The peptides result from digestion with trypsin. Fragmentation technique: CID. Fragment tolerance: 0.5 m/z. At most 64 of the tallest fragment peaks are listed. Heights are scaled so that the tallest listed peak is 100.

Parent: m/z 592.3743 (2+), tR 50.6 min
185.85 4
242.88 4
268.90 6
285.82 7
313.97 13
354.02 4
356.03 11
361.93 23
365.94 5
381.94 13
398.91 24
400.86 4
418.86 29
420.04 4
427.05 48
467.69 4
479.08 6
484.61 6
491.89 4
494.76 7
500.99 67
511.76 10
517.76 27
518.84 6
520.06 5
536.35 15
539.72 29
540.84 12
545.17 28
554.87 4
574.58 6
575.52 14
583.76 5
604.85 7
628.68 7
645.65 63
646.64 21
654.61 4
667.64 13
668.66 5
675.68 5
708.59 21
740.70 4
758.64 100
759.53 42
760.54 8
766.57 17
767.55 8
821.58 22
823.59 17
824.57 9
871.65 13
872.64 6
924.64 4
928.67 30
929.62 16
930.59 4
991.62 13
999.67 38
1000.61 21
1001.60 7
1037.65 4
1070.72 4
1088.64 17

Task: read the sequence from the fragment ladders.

Precursor (2+) at m/z 592.3743: neutral mass 1182.734 Da.

y series, read from the C-terminus, beginning at water plus a proton (19.018):
y 645.65: +626.63 = a stretch that the mass alone does not identify
y 758.64: +112.99 = L/I
y 871.65: +113.01 = L/I
y 928.67: +57.02 = G
y 999.67: +71.00 = A
y 1070.72: +71.05 = A
Subtract the last y ion from the whole peptide (MH+): 113.02 = L/I

b ladder as read from the N-terminus, with a proton (1.007) as the base:
b 667.64: +666.63 = a stretch that the mass alone does not identify
b 766.57: +98.93 = V
b 823.59: +57.02 = G
b 924.64: +101.05 = T
b 1037.65: +113.01 = L/I
Last b -> MH+ - H2O (whole peptide): 128.08 = K/Q

b 667.64 plus y 645.65 differs from the neutral mass plus two protons by 128.54 = K/Q

The matched sequence, LAAGLIQVGTLK, has a theoretical mass of 1182.734 Da. The masses do not tell L from I or K from Q, so that choice is not read from the ladders.

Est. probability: 99%
Assigned peaks: 645.65 -> y6+, 758.64 -> y7+, 871.65 -> y8+, 928.67 -> y9+, 999.67 -> y10+, 1070.72 -> y11+, 667.64 -> b7+, 766.57 -> b8+, 823.59 -> b9+, 924.64 -> b10+, 1037.65 -> b11+, 740.70 -> y7-H2O+, 646.64 -> y6+ 13C, 668.66 -> b7+ 13C, 759.53 -> y7+ 13C, 767.55 -> b8+ 13C, 824.57 -> b9+ 13C, 872.64 -> y8+ 13C, 929.62 -> y9+ 13C, 1000.61 -> y10+ 13C